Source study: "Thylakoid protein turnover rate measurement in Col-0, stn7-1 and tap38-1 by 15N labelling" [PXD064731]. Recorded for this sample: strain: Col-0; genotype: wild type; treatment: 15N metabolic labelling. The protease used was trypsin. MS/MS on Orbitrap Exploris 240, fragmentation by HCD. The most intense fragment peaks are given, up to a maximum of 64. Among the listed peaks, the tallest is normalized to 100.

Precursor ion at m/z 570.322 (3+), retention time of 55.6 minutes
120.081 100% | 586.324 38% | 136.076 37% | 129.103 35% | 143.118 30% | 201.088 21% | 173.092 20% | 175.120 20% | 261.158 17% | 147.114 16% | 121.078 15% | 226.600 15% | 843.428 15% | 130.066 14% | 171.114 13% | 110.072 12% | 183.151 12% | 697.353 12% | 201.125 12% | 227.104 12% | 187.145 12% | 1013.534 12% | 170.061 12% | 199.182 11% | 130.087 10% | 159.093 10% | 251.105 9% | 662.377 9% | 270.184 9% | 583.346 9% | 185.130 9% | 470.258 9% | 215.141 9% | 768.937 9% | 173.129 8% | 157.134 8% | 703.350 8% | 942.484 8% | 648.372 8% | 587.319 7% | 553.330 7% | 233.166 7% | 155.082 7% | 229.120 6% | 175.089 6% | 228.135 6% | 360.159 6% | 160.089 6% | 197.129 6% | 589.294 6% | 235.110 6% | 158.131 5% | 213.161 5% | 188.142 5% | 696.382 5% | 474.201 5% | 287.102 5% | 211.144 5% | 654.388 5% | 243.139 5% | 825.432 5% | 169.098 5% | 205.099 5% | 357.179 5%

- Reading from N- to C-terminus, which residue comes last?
  Lysine, K.

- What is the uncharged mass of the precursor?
  1707.944 Da = 3 × (m/z − 1.00728).

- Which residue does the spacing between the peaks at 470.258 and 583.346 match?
  Observed difference: 113.088. Matching residue: leucine or isoleucine (L/I). Residue mass: 113.084.

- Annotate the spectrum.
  {"129.103": "y1-H2O", "130.087": "y1-NH3", "147.114": "y1", "173.092": "a2", "201.088": "b2", "261.158": "y2", "270.184": "internal-LGV", "357.179": "internal-VEQ", "470.258": "b5", "583.346": "b6", "586.324": "y5", "696.382": "y6-H2O", "697.353": "y6-NH3", "843.428": "y7", "942.484": "y8", "1013.534": "y9"}

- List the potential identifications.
    AELGVIIAVEQPEVNK (prob. 99%)

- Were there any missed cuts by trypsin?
  Zero.

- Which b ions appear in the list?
  b2, b5 and b6.

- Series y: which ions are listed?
  y1, y2, y5, y7, y8 and y9.